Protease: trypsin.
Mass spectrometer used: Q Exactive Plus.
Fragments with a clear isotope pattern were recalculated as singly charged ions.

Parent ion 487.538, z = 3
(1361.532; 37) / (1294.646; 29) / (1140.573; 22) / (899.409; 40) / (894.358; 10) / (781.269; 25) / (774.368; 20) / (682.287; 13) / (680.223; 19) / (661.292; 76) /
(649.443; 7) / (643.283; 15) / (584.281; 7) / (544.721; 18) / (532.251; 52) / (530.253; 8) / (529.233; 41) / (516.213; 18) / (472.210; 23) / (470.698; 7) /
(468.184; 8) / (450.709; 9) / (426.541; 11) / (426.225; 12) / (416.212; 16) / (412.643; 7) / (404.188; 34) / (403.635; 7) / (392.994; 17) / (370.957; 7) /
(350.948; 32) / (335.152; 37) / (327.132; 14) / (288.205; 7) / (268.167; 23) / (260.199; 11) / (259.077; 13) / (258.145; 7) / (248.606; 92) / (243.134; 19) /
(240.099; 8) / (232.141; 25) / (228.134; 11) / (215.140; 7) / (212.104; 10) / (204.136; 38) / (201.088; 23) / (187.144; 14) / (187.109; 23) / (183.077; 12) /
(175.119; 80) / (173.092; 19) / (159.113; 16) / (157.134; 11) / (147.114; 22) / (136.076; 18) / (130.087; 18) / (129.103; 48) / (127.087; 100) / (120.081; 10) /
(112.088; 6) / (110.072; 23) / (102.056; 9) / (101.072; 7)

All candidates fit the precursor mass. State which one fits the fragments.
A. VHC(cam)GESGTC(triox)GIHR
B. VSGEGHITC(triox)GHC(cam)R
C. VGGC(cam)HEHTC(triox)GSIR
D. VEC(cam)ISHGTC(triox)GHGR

Result: B, VSGEGHITC(triox)GHC(cam)R. How many b and y ions does each candidate match? 2 for A, 11 for B, 3 for C and 4 for D.

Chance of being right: 0.90
Interpreted peaks:
immonium E	102.056
immonium H	110.072
immonium R-NH3	112.088
a2	159.113
y1	175.119
b2	187.109
y2	335.152
y3	472.210
y8++	516.213
y4	529.233
y9++	544.721
y5	680.223
y6	781.269
y7	894.358
y12	1361.532